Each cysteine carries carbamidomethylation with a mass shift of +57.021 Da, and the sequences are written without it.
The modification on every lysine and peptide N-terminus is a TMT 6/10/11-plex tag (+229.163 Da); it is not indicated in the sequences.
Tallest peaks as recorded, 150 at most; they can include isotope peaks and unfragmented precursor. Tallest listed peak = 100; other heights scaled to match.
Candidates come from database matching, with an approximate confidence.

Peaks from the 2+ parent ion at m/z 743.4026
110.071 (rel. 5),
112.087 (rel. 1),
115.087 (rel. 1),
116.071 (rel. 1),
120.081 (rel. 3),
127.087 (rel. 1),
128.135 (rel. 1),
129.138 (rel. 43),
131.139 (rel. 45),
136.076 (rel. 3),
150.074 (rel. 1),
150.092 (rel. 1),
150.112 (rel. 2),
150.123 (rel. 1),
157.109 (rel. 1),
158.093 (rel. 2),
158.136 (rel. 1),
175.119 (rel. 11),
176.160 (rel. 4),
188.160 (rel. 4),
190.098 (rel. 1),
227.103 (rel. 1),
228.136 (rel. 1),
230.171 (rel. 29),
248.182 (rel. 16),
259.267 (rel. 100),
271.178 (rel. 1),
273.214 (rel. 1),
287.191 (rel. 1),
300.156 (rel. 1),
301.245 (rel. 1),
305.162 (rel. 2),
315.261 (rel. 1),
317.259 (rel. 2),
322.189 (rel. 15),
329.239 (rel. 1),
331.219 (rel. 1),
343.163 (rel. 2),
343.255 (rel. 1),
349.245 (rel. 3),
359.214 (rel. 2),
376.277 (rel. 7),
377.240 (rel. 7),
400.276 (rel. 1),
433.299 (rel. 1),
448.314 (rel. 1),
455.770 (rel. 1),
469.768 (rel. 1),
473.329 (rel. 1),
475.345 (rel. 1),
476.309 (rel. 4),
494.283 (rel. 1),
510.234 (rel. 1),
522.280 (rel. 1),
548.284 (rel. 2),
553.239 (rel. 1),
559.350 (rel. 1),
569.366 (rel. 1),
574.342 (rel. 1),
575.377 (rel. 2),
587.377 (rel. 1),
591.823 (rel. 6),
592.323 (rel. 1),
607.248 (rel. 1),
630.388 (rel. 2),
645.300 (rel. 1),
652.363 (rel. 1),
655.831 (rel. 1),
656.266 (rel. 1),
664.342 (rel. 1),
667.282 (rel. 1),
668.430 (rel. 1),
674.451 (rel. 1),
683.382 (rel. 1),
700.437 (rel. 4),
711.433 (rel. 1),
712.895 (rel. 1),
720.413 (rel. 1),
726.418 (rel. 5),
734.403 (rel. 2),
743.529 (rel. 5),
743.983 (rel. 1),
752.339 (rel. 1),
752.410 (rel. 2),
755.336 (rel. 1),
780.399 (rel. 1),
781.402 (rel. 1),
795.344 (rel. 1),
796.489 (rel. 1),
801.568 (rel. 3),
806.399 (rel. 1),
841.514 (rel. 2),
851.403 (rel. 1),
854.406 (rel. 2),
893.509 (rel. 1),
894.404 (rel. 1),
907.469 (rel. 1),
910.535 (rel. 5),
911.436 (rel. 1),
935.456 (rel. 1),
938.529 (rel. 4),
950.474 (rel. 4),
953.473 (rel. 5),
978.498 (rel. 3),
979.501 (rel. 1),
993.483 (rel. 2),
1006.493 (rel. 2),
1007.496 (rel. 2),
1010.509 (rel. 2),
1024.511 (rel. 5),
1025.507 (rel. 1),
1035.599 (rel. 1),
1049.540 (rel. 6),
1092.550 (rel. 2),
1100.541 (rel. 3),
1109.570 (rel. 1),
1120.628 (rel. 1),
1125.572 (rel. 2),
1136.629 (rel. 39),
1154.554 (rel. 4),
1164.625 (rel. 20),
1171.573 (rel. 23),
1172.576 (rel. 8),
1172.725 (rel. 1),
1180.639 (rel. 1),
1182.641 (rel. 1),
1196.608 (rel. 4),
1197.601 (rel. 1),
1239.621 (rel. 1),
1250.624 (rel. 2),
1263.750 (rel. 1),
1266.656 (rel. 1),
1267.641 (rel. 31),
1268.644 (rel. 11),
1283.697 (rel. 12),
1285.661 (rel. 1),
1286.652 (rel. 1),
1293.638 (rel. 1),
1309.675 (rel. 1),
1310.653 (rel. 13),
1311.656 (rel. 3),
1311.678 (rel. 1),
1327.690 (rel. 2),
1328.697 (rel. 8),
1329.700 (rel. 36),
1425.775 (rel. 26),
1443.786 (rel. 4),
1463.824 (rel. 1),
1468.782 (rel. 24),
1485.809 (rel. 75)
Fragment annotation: nothing assigned
Candidates, best first: no confident match

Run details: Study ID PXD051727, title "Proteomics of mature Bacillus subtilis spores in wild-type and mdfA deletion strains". The sample was taken from Bacillus subtilis PY79. Experimental condition: strain: PY79; material: mature spores; extract: high pH reversed-phase peptide fraction; fraction: 6. The peptides come from proteins digested with trypsin. Acquisition instrument: Orbitrap Fusion.